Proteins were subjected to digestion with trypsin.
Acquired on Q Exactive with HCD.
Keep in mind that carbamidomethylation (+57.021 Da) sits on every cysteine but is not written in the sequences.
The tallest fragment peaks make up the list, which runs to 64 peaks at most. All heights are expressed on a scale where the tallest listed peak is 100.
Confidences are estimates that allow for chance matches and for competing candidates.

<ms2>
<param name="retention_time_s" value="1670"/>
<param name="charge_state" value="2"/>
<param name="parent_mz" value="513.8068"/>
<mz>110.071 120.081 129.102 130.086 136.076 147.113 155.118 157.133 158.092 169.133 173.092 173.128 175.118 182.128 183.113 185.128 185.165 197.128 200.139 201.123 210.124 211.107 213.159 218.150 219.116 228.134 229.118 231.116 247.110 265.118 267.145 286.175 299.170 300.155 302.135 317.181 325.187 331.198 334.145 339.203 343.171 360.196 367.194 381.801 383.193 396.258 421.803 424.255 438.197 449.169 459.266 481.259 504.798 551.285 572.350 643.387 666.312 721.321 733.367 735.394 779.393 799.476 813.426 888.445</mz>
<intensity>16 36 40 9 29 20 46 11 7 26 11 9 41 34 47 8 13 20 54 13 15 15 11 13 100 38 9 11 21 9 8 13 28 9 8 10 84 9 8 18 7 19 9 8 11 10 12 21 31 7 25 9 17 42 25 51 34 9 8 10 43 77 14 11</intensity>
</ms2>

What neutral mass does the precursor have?
The expression (m/z − 1.00728) × 2 evaluates to 1025.599 Da.

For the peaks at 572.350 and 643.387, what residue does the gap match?
With a residue mass of 71.037, alanine (A) matches the gap of 71.037.

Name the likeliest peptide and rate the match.
1. QVGVALVANR [0.99]

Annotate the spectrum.
y8 799.48
a2 200.14
y6 643.39
y1 175.12
b2 228.13
y4 459.27
y5 572.35
y3 360.20
parent-H2O²⁺ 504.80
b2-NH3 211.11
b2-H2O 210.12
b4-NH3 367.19
b3-H2O 267.15
y3-NH3 343.17
y1-NH3 158.09

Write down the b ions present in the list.
b2.

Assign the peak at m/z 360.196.
The signal at m/z 360.196 corresponds to y3, namely the last 3 residues (ANR), charge 1+.